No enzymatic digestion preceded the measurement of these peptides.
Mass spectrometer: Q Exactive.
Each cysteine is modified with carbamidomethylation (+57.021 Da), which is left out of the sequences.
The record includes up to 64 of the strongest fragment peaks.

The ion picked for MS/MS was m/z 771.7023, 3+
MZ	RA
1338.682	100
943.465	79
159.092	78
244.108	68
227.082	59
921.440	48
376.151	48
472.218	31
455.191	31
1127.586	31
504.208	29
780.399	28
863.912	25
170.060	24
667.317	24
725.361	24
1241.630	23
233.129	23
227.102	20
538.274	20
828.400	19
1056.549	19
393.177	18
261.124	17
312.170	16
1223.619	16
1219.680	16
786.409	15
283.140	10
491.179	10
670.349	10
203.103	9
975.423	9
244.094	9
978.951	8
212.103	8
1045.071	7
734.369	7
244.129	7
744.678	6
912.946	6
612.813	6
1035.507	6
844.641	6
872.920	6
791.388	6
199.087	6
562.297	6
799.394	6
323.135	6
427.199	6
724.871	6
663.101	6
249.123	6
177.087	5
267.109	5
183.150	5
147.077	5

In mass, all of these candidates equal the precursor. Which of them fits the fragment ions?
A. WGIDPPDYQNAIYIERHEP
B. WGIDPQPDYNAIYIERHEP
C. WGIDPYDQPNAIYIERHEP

Option: C; peptide: WGIDPYDQPNAIYIERHEP.

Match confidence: 99%
Identified fragments:
y11 1338.682
y7 943.465
immonium W 159.092
b2 244.108
y15²⁺ 921.440
internal DPY 376.151
b4 472.218
internal DQPN 455.191
y9 1127.586
internal PYDQ 504.208
y6 780.399
y14-H2O²⁺ 863.912
y5 667.317
y12-NH3²⁺ 725.361
y10 1241.630
internal PY-CO 233.129
y2-H2O 227.102
y4 538.274
y8 1056.549
internal PY 261.124
y10-H2O 1223.619
internal PNA 283.140
internal DPYD 491.179
b8 975.423
internal DQ 244.094
y16²⁺ 978.951
internal PN 212.103
y17²⁺ 1035.507
y14²⁺ 872.920
y13²⁺ 791.388
internal YIER 562.297
y12-H2O²⁺ 724.871
internal HE 267.109